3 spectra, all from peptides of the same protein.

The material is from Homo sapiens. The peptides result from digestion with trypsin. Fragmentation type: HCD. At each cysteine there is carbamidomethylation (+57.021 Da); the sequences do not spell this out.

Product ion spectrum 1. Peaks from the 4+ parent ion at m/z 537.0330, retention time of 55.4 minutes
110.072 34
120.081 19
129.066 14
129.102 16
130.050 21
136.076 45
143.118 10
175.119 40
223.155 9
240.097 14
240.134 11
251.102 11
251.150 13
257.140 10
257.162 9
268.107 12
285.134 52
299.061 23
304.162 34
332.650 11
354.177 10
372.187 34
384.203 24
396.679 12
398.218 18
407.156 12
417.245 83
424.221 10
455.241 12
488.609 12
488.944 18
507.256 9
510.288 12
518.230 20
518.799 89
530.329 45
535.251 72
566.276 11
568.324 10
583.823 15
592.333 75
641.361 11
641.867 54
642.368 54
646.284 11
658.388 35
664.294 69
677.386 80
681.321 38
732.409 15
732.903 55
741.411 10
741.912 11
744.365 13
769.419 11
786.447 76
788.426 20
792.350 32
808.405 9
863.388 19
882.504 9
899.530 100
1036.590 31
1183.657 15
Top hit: KQDYEQAVFHLQQLLER
Chance of being right: 0.99
Matched peaks: {"110.072": "immonium H", "120.081": "b2-H2O 2+", "136.076": "immonium Y", "175.119": "y1", "223.155": "int HL-CO", "240.134": "b2-NH3", "251.150": "int HL", "257.140": "int FH-CO", "257.162": "b2", "285.134": "int FH", "304.162": "y2", "332.650": "b5 2+", "354.177": "b3-H2O", "372.187": "b3", "384.203": "int VFH", "396.679": "b6 2+", "398.218": "int FHL", "407.156": "int QDY", "417.245": "y3", "455.241": "int AVFH", "507.256": "a4", "510.288": "y8-NH3 2+", "518.230": "b4-NH3", "518.799": "y8 2+", "530.329": "y4", "535.251": "b4", "583.823": "y9-NH3 2+", "592.333": "y9 2+", "641.361": "y5-NH3", "641.867": "y10 2+", "642.368": "y10 2+ isotope", "646.284": "b5-H2O", "658.388": "y5", "664.294": "b5", "677.386": "y11 2+", "732.409": "y12-H2O 2+", "732.903": "y12-NH3 2+", "741.411": "y12 2+", "741.912": "y12 2+ isotope", "744.365": "b12 2+", "769.419": "y6-NH3", "786.447": "y6", "792.350": "b6", "863.388": "b7", "882.504": "y7-NH3", "899.530": "y7", "1036.590": "y8", "1183.657": "y9"}

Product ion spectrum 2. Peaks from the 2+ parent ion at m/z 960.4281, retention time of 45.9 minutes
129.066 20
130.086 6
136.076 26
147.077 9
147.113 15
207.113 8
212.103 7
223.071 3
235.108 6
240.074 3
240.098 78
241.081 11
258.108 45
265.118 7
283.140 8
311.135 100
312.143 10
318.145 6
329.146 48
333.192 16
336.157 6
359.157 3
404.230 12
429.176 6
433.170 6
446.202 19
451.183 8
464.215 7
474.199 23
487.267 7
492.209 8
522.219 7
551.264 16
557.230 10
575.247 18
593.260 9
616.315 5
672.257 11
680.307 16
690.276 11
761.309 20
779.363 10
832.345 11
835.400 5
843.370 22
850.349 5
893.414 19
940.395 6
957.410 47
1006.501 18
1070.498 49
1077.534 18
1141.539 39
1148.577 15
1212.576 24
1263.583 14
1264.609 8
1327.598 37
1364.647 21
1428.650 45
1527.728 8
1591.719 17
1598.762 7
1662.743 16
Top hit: EQAYTDAALNYEM(ox)AWK
Chance of being right: 0.99
Matched peaks: {"130.086": "y1-NH3", "136.076": "immonium Y", "147.113": "y1", "207.113": "int AY-CO", "235.108": "int AY", "240.098": "b2-H2O", "241.081": "b2-NH3", "258.108": "b2", "265.118": "int YT", "311.135": "b3-H2O", "318.145": "int AYT-H2O", "329.146": "b3", "333.192": "y2", "336.157": "int AYT", "359.157": "int TDAA", "404.230": "y3", "451.183": "int AYTD", "464.215": "a4", "474.199": "b4-H2O", "487.267": "y4-CH4SO", "492.209": "b4", "551.264": "y4", "575.247": "b5-H2O", "593.260": "b5", "680.307": "y5", "690.276": "b6-H2O", "761.309": "b7-H2O", "832.345": "b8-H2O", "843.370": "y6", "850.349": "b8", "893.414": "y7-CH4SO", "940.395": "y7-NH3", "957.410": "y7", "1006.501": "y8-CH4SO", "1070.498": "y8", "1077.534": "y9-CH4SO", "1141.539": "y9", "1148.577": "y10-CH4SO", "1212.576": "y10", "1327.598": "y11", "1364.647": "y12-CH4SO", "1428.650": "y12", "1591.719": "y13", "1662.743": "y14"}

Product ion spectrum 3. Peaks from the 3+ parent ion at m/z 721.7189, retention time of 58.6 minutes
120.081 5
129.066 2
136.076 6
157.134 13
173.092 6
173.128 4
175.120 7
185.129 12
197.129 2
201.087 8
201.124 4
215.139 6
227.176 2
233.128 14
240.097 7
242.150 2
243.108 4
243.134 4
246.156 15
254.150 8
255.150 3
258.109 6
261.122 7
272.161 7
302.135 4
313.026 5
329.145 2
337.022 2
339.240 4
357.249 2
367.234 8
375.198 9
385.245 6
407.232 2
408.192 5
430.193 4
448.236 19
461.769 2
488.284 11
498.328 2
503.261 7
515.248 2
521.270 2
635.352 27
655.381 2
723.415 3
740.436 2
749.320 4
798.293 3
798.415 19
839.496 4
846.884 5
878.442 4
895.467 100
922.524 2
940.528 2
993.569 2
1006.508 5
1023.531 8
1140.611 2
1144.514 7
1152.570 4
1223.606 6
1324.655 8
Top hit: ALSILQNVTAEQPYFIEAR
Chance of being right: 0.99
Matched peaks: {"120.081": "immonium F", "136.076": "immonium Y", "157.134": "a2", "173.092": "int TA", "173.128": "int LS-CO", "175.120": "y1", "185.129": "b2", "201.087": "int AE", "201.124": "int LS", "215.139": "int IE-CO", "227.176": "int IL", "233.128": "int PY-CO", "240.097": "int EQ-H2O", "242.150": "int LQ", "243.108": "int QN", "243.134": "int IE", "246.156": "y2", "254.150": "b3-H2O", "258.109": "int EQ", "261.122": "int PY", "272.161": "b3", "302.135": "int TAE", "329.145": "int AEQ", "357.249": "a4", "367.234": "b4-H2O", "375.198": "y3", "385.245": "b4", "408.192": "int PYF", "430.193": "int TAEQ", "448.236": "y7 2+", "488.284": "y4", "498.328": "b5", "503.261": "y8-H2O 2+", "635.352": "y5", "740.436": "b7", "798.415": "y6", "839.496": "b8", "878.442": "y7-NH3", "895.467": "y7", "993.569": "b10-H2O", "1006.508": "y8-NH3", "1023.531": "y8", "1152.570": "y9", "1223.606": "y10", "1324.655": "y11"}

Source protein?
Tetratricopeptide repeat protein 21B (TTC21B, Q7Z4L5).

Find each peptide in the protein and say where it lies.
ALSILQNVTAEQPYFIEAR (673-691), KQDYEQAVFHLQQLLER (965-981), EQAYTDAALNYEMAWK (1244-1259).

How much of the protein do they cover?
Of the 1316 residues in the protein, the peptides cover 52, or 4%.